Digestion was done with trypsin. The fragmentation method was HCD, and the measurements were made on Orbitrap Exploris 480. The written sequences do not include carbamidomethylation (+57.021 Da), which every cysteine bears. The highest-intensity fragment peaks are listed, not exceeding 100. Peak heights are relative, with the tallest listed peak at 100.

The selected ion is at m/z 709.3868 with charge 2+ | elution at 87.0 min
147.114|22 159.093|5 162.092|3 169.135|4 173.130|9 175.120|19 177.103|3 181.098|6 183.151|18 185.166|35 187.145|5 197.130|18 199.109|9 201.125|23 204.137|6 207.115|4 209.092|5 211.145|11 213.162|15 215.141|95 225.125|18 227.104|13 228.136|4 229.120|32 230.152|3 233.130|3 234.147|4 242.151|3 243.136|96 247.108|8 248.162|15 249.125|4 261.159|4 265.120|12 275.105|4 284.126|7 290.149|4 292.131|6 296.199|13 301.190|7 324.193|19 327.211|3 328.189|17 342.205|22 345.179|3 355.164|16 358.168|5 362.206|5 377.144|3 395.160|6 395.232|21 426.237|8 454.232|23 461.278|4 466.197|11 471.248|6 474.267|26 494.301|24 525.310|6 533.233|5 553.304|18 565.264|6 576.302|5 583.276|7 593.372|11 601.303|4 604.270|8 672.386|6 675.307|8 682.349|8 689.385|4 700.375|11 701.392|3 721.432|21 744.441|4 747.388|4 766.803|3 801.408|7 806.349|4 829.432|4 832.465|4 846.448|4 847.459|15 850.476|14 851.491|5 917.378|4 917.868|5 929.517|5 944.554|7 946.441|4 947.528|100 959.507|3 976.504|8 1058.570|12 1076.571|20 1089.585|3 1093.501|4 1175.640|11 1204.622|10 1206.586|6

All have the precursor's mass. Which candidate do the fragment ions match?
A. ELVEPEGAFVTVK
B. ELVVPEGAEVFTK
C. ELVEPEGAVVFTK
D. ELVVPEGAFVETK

ELVEPEGAVVFTK, candidate C. Ion matches (b and y): 11 for A, 8 for B, 14 for C and 6 for D.

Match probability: 99%
Fragment assignments: 147.114 (y1), 185.166 (LV-CO internal), 199.109 (EP-CO internal), 201.125 (VE-CO internal), 209.092 (EP-H2O internal), 213.162 (LV internal), 215.141 (a2), 225.125 (b2-H2O), 227.104 (EP internal), 228.136 (GAV internal), 229.120 (VE internal), 230.152 (y2-H2O), 243.136 (b2), 248.162 (y2), 249.125 (FT internal), 284.126 (PEG internal), 324.193 (b3-H2O), 342.205 (b3), 355.164 (PEGA internal), 395.232 (y3), 454.232 (PEGAV internal), 471.248 (b4), 474.267 (y9++), 494.301 (y4), 553.304 (PEGAVV internal), 593.372 (y5), 721.432 (y7), 832.465 (y8-H2O), 850.476 (y8), 929.517 (y9-H2O), 947.528 (y9), 1058.570 (y10-H2O), 1076.571 (y10), 1175.640 (y11)